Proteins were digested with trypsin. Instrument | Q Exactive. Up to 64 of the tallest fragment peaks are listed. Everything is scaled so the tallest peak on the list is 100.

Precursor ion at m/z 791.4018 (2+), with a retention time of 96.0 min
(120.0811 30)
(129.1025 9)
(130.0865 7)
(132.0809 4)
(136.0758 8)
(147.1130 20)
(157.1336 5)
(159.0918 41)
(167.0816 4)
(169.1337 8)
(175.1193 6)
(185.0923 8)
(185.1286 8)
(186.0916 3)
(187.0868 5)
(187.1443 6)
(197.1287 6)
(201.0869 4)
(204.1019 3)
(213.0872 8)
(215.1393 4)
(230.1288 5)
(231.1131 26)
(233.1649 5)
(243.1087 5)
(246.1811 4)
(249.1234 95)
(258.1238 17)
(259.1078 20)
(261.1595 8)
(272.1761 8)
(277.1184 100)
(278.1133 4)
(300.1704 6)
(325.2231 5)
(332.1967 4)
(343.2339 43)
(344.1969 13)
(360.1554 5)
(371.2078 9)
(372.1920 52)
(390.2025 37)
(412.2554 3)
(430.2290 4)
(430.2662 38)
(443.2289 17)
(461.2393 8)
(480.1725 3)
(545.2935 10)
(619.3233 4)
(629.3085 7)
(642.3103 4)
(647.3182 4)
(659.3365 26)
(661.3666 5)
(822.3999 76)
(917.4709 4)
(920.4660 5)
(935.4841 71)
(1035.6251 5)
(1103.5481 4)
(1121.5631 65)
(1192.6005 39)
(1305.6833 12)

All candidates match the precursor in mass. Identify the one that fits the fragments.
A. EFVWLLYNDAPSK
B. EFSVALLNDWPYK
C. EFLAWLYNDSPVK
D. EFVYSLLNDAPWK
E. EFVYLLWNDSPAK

Chosen: C (EFLAWLYNDSPVK). Matched b and y ions per candidate: 3 for A, 3 for B, 15 for C, 3 for D and 3 for E.

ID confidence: confident
Explained peaks: 277.12 is b2, 249.12 is a2, 822.40 is y7, 935.48 is y8, 1121.56 is y9, 372.19 is b3-H2O, 343.23 is y3, 159.09 is immonium W, 1192.60 is y10, 430.27 is y4, 390.20 is b3, 120.08 is immonium F, 659.34 is y6, 147.11 is y1, 259.11 is b2-H2O, 258.12 is internal AW, 443.23 is b4-H2O, 1305.68 is y11, 545.29 is y5, 371.21 is internal LAW, 129.10 is y1-H2O, 185.13 is internal LA, 169.13 is internal PV-CO, 461.24 is b4, 261.16 is internal FL, 136.08 is immonium Y, 185.09 is internal SP, 272.18 is internal WL-CO, 629.31 is b5-H2O, 130.09 is y1-NH3, 300.17 is internal WL, 197.13 is internal PV, 230.13 is internal AW-CO, 233.16 is internal FL-CO, 157.13 is internal LA-CO, 325.22 is y3-H2O, 167.08 is internal SP-H2O, 642.31 is y6-NH3, 647.32 is b5, 917.47 is y8-H2O, 1103.55 is y9-H2O, 278.11 is internal YN, 246.18 is y2, 619.32 is a5, 332.20 is internal FLA, 412.26 is y4-H2O, 480.17 is internal YNDS